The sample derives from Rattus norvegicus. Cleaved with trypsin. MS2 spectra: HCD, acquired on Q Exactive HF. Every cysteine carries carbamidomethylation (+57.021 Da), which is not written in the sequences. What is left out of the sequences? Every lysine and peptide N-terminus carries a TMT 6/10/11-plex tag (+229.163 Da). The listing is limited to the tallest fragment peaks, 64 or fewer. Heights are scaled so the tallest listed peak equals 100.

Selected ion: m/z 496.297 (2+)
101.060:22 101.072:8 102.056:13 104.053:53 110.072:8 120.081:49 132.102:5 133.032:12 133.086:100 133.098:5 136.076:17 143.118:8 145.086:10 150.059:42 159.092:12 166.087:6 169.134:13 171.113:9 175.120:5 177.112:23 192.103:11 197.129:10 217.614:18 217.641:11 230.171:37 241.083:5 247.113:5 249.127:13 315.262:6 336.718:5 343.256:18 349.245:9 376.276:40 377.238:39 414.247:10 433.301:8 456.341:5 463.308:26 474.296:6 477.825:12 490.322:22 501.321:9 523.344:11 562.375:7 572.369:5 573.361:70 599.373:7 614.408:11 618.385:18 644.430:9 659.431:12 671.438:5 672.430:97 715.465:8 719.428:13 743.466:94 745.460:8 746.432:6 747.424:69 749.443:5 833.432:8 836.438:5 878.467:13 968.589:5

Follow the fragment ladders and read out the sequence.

From precursor m/z 496.297 and charge 2+, the neutral mass comes to 990.579 Da.

b fragments, read from the N-terminus, starting with one proton (1.007):
b1 377.238: +376.231 = F with the terminal +229.16
b2 474.296: +97.058 = P
b3 573.361: +99.065 = V
b4 672.430: +99.069 = V
b5 743.466: +71.036 = A
Whole peptide (MH+, less water) minus the last b ion: 230.11 = possibly E + T, or M + V

So far the sequence reads FPVVA[230.11 Da], with masses in place of the unread parts.

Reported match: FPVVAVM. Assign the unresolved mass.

- VM: calculated 230.109, observed 230.11
Whole peptide: calculated 990.578 Da, measured 990.579.

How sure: high, 98%
Explained peaks: 150.059: y1+; 249.127: y2+; 377.238: b1+; 474.296: b2+; 573.361: b3+; 672.430: b4+; 743.466: b5+; 349.245: a1+; 104.053: immonium M; 120.081: immonium F; 230.171: intact tag